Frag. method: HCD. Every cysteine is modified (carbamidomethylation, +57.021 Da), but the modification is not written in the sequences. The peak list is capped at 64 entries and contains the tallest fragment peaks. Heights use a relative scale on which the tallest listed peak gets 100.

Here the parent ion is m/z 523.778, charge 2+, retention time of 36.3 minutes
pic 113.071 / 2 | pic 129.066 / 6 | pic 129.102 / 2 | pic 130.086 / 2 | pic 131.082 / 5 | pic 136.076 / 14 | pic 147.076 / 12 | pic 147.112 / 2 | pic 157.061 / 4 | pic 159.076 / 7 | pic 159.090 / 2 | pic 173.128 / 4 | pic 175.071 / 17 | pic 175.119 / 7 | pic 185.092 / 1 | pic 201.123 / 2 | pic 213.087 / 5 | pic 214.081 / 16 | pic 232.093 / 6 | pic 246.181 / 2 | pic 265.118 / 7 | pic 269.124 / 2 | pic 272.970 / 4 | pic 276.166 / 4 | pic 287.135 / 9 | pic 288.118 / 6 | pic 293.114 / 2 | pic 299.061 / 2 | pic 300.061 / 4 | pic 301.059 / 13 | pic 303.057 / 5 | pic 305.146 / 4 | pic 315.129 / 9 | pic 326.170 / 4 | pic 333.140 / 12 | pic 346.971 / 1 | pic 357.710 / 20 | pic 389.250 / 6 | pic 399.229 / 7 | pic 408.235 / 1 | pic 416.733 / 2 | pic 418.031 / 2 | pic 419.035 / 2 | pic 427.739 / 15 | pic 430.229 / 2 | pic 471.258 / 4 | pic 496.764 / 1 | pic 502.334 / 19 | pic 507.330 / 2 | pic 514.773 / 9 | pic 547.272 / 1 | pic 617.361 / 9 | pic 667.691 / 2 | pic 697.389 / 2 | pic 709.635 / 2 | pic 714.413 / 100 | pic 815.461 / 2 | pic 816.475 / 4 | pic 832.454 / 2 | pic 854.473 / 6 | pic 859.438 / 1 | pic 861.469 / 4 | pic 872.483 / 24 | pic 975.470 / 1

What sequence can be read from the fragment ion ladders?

The uncharged mass of the precursor at m/z 523.778 (2+) is 1045.541 Da.

In the y series, reading runs from the C-terminus and begins at water plus a proton (19.018):
y1 175.119: +156.101 = R
y2 276.166: +101.047 = T
y3 389.250: +113.084 = L/I
y4 502.334: +113.084 = L/I
y5 617.361: +115.027 = D
y6 714.413: +97.052 = P
y7 815.461: +101.048 = T
y8 872.483: +57.022 = G
Remaining mass between the last y ion and MH+: 174.07 = perhaps S + S

b-ion ladder, read starting at the N-terminus, from a single proton (1.007):
b2 175.071: +174.064 = perhaps S + S
b3 232.093: +57.022 = G
b4 333.140: +101.047 = T

These steps get as far as [174.064 Da]GTPDLLTR, leaving the gaps open. I and L are not distinguished.

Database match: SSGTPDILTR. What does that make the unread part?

SS weighs 174.064, for the gap of 174.064.
Whole peptide: calculated 1045.540 Da, measured 1045.541.

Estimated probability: 99%
Fragment matches: 131.082 (internal-GT-CO), 147.076 (a2), 157.061 (b2-H2O), 159.076 (internal-GT), 175.071 (b2), 175.119 (y1), 185.092 (internal-PD-CO), 213.087 (internal-PD), 214.081 (b3-H2O), 232.093 (b3), 276.166 (y2), 305.146 (a4), 315.129 (b4-H2O), 326.170 (internal-PDI), 333.140 (b4), 357.710 (y6^2), 389.250 (y3), 399.229 (y7-H2O^2), 408.235 (y7^2), 427.739 (y8-H2O^2), 471.258 (y9-H2O^2), 502.334 (y4), 514.773 (parent-H2O^2), 617.361 (y5), 697.389 (y6-NH3), 714.413 (y6), 815.461 (y7), 854.473 (y8-H2O), 872.483 (y8)